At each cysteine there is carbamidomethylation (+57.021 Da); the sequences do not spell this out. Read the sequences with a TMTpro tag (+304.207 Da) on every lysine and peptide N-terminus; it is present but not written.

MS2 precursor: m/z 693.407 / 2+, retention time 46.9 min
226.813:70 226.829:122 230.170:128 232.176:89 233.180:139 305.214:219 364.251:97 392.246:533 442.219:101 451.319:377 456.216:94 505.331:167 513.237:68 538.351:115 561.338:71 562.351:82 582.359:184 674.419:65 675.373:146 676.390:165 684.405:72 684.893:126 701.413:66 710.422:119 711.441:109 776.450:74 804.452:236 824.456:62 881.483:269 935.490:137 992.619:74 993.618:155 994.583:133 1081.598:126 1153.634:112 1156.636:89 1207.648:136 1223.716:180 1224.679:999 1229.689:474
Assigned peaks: 451.319 = y1 | 582.359 = y2 | 710.422 = y3 | 824.456 = y4 | 881.483 = y5 | 392.246 = b1 | 505.331 = b2 | 562.351 = b3 | 676.390 = b4 | 804.452 = b5 | 935.490 = b6 | 364.251 = a1 | 684.405 = precursor-H2O++ | 684.893 = precursor-NH3++ | 305.214 = intact tag
Possible peptides:
1. SIGNQMK (near certain)
PTMs: only the fixed ones
Theoretical neutral mass: 1384.7994 Da
Intensity explained: 42%
Protein: LysR family transcriptional regulator (B9G79_13235, A0A1Z3NAF6)
Location: 85-91
Taxon: Bdellovibrio bacteriovorus
Precursor neutral mass: 1384.799 Da
Stretches of unproven order: none

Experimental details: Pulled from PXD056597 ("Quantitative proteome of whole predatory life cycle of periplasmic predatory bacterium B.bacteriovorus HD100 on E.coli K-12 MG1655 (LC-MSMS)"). Material from Bdellovibrio bacteriovorus HD100 was analysed. Protease for the digest: trypsin. MS used: Orbitrap Fusion Lumos.